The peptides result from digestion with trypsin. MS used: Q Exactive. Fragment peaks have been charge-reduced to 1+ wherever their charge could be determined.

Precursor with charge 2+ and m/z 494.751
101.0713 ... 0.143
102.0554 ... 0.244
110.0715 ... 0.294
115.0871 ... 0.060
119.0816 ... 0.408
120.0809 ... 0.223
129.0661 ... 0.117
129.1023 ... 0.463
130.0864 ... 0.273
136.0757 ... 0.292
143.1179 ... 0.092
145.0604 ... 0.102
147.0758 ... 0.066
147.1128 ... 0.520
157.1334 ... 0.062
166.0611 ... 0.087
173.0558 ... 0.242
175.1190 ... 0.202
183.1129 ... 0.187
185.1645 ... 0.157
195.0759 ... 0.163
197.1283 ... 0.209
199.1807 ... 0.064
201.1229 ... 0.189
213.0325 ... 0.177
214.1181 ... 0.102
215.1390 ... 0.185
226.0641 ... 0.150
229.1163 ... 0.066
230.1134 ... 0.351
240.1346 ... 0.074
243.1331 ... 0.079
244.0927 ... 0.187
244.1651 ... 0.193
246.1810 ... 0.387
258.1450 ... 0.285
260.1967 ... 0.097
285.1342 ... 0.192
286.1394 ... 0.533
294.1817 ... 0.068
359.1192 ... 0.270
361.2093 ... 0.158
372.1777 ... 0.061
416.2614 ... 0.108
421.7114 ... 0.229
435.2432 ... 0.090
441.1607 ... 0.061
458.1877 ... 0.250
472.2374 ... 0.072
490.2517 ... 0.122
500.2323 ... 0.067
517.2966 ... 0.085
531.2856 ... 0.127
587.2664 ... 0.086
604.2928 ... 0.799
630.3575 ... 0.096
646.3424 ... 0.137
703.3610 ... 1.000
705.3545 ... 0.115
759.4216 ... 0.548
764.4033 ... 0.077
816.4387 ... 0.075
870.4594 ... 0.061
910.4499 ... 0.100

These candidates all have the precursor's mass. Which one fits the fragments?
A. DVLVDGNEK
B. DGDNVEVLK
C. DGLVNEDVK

The answer is C. Matching b and y ions: 1 for A, 4 for B and 9 for C.

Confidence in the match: 99%
Fragment assignments: y1 at 147.1128; y2 at 246.1810; y3 at 361.2093; y4 at 490.2517; y5 at 604.2928; y6 at 703.3610; y7 at 816.4387; b2 at 173.0558; b3 at 286.1394; y1-H2O at 129.1023; y1-NH3 at 130.0864; y4-H2O at 472.2374; y5-NH3 at 587.2664; a2 at 145.0604; a3 at 258.1450; NED internal at 359.1192; VNED internal at 458.1877; E immonium at 102.0554